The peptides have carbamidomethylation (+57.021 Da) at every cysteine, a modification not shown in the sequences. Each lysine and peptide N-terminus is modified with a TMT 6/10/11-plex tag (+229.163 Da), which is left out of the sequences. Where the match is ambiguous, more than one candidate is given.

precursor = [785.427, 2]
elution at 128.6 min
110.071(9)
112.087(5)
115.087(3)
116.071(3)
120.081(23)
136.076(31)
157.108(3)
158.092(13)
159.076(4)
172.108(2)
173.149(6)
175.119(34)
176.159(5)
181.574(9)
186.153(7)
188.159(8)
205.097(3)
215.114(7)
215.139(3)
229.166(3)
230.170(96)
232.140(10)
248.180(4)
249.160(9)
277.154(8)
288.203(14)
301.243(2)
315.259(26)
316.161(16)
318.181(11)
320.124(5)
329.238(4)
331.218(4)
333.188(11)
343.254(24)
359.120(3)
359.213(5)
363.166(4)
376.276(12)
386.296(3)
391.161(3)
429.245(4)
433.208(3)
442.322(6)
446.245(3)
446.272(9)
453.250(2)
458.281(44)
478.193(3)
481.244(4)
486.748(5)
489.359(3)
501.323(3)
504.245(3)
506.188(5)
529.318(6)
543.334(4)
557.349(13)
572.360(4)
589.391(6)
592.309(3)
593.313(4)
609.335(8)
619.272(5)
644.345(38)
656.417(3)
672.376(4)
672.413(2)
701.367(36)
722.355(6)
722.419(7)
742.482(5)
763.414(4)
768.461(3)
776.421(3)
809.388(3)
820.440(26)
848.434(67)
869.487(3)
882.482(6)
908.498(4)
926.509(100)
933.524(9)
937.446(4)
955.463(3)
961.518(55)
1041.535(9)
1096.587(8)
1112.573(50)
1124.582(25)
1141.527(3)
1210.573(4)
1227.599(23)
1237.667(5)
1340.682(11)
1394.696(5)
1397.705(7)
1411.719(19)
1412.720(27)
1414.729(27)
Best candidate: LDADGFLYITGR (confident)
Chemical formula: C69[13C]4H113N16[15N]O21; Matched intensity: 74%; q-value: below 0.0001; Protein match: Long-chain-fatty-acid--CoA ligase ACSBG1 (Acsbg1, Q99PU5)
Labelled peaks:
mz,ion
112.087,immonium R-NH3
120.081,immonium F
136.076,immonium Y
157.108,y1-H2O
158.092,y1-NH3
159.076,internal TG
175.119,y1
205.097,internal GF
215.114,y2-NH3
215.139,internal IT
230.170,intact tag
232.140,y2
249.160,internal LY-CO
277.154,internal LY
315.259,a1
316.161,y3-NH3
318.181,internal GFL
320.124,internal DGF
333.188,y3
343.254,b1
359.120,internal DADG
391.161,internal ADGF
429.245,y4-NH3
433.208,internal DGFL
446.272,y4
458.281,b2
481.244,internal GFLY
501.323,a3
529.318,b3
592.309,y5-NH3
609.335,y5
644.345,b4
701.367,b5
722.419,y6
776.421,precursor-H2O++
820.440,a6
848.434,b6
869.487,y7
908.498,y8-H2O
926.509,y8
933.524,a7
961.518,b7
1041.535,y9
1096.587,a8
1112.573,y10
1124.582,b8
1210.573,y11-NH3
1227.599,y11
1237.667,b9

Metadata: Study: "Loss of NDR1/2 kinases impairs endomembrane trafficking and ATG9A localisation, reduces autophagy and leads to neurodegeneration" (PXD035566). Organism(s): Mus musculus. Digestion protease: trypsin. Measured on Orbitrap Eclipse (HCD).